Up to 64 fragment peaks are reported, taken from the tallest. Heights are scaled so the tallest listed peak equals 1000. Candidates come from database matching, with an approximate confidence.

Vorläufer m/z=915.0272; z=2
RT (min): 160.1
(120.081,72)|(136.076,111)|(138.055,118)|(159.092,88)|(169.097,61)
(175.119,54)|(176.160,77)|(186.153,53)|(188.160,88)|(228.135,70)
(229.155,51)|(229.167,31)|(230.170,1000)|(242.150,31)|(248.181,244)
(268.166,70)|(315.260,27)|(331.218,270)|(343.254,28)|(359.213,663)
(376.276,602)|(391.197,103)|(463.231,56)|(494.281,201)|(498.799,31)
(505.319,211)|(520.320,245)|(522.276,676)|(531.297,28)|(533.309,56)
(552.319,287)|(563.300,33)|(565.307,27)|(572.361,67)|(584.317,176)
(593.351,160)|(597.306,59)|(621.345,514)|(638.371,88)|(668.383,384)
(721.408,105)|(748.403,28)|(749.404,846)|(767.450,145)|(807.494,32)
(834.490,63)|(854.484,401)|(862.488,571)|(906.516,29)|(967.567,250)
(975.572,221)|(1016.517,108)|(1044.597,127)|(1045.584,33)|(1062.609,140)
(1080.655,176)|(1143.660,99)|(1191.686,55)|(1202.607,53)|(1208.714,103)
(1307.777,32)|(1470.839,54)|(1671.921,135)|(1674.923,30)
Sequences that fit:
1) (+229.16)-EYVQLISVYEK(+229.16) | confident, 99%
PTMs: a TMT 6/10/11-plex tag on the N-terminus and a TMT 6/10/11-plex tag on K11
Molecular formula: C80[13C]8H139N15[15N]2O24
Mass error: +0.6 ppm
Matched intensity: 76%
Bonds covered: 10 of 10
Organism: Homo sapiens
Measured neutral mass: 1828.040 Da
Order not shown by the fragments: none
Fragment matches: imm Y 136.076; VQ internal 228.135; tag ion 230.170; QL internal 242.150; a1+ 331.218; b1+ 359.213; y1+ 376.276; YVQ internal 391.197; a2+ 494.281; y2+ 505.319; b2+ 522.276; a3+ 593.351; b3+ 621.345; y3+ 668.383; a4+ 721.408; b4+ 749.404; y4+ 767.450; a5+ 834.490; y5+ 854.484; b5+ 862.488; precursor-NH3++ 906.516; y6+ 967.567; b6+ 975.572; b7-H2O+ 1044.597; b7-NH3+ 1045.584; b7+ 1062.609; y7+ 1080.655; b8-H2O+ 1143.660; y8-NH3+ 1191.686; y8+ 1208.714; y9+ 1307.777; y10+ 1470.839

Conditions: The sample comes from Homo sapiens. Sample conditions: material: lung tissue; clinical group: never-smoker lung adenocarcinoma without EGFR or ALK alteration; extract: tryptic peptides, high-pH reversed-phase fraction, global proteome; fraction: 4. The digest was prepared with trypsin. Instrument: Q Exactive; fragmentation: HCD.